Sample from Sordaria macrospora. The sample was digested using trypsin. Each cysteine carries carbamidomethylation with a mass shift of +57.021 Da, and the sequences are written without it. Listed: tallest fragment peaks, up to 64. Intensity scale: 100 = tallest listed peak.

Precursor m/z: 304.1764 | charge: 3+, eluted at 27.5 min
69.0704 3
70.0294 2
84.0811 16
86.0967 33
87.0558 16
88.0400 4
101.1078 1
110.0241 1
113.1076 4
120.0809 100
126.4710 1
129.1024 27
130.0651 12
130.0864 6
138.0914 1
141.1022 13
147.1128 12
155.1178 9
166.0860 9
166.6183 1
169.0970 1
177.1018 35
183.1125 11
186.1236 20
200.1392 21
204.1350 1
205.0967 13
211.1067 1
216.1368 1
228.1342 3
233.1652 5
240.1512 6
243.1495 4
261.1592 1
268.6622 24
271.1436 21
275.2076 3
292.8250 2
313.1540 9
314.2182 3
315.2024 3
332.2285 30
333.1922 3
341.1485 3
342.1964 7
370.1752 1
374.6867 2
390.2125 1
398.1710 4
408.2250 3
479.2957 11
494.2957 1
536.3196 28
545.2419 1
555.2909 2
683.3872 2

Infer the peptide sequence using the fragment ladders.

Taking the precursor at m/z 304.1764 with its charge of 3+, we get a neutral mass of 909.507 Da.

Beginning at water plus a proton (19.018), read the y ions from the C-terminus:
y1 147.1128: +128.0950 = K
y2 275.2076: +128.0948 = K
y3 332.2285: +57.0209 = G
y4 479.2957: +147.0672 = F
y5 536.3196: +57.0239 = G
y6 683.3872: +147.0676 = F
MH+ exceeds the last y ion by 227.13, corresponding to a gap that could be A + R, or L/I + N, or Q + V

Result: <gap 227.13>FGFGKK, incomplete where a mass is shown.

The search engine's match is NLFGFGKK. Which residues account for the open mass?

- NL: calculated 227.127, observed 227.13
Peptide mass: 909.507 Da (calculated).

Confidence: very high
Fragment annotation:
147.1128	y(1)
275.2076	y(2)
332.2285	y(3)
166.6183	y(3)^2
479.2957	y(4)
240.1512	y(4)^2
536.3196	y(5)
268.6622	y(5)^2
683.3872	y(6)
342.1964	y(6)^2
228.1342	b(2)
129.1024	y(1)-H2O
130.0864	y(1)-NH3
314.2182	y(3)-H2O
315.2024	y(3)-NH3
211.1067	b(2)-NH3
87.0558	a(1)
200.1392	a(2)
177.1018	int(FG-CO)
186.1236	int(GK)
205.0967	int(FG)
233.1652	int(LF-CO)
261.1592	int(LF)
333.1922	int(FGK)
390.2125	int(GFGK)
84.0811	immonium K-NH3
86.0967	immonium L/I
101.1078	immonium K
120.0809	immonium F